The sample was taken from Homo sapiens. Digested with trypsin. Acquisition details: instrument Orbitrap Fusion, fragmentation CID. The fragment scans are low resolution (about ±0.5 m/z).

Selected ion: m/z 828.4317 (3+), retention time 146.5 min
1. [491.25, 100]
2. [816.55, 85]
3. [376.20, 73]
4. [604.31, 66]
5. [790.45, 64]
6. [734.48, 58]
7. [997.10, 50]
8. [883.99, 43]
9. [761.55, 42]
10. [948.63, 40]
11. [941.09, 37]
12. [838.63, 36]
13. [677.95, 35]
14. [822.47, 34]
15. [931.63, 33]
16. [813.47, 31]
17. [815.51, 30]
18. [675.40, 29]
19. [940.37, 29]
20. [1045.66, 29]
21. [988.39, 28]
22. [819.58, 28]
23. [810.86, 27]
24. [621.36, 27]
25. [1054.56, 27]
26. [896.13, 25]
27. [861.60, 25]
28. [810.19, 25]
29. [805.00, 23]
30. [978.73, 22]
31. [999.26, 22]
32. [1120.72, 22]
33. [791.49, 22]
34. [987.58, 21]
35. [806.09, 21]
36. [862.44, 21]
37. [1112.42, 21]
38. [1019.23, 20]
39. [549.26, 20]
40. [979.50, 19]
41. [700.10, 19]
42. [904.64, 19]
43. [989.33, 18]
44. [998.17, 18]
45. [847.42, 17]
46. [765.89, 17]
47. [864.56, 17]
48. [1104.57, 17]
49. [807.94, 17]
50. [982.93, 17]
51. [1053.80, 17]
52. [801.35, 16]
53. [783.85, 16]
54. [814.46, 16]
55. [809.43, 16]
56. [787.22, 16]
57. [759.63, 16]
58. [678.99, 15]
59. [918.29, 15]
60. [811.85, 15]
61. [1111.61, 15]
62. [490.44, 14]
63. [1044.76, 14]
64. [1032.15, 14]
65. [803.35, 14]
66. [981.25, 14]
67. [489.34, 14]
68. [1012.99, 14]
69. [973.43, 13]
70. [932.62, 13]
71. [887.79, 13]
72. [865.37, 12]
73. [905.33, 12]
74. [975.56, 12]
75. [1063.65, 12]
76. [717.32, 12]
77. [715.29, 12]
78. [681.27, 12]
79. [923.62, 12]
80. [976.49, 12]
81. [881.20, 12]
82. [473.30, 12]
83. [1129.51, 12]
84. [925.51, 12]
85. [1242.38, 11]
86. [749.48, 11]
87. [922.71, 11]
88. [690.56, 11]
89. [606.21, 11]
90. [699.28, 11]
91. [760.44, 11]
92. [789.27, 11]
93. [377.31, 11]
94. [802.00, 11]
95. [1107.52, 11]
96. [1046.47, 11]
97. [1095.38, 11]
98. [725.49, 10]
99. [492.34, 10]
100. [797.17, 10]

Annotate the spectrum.
376.20 y1
491.25 y2
604.31 y3
675.40 y4
790.45 y5
1104.57 y8
621.36 y9++
677.95 y10++
734.48 y11++
883.99 y13++
948.63 y14++
1012.99 y15++
1063.65 y16++
1120.72 y17++
717.32 b6
1129.51 b9
690.56 b11++
847.42 b14++
940.37 b16++
997.10 b17++
931.63 b16-H2O++
1054.56 b18++ or y16-H2O++
822.47 parent-H2O+++
377.31 y1 isotope
492.34 y2 isotope
791.49 y5 isotope

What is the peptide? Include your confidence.
QDNTEELWLLHSNIDAIDK[+229.1629]
Probability correct: 90%
Other possibilities: none

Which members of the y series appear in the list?
y1, y2, y3, y4, y5, y8, y9, y10, y11, y13, y14, y15, y16 and y17.

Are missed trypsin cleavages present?
Zero.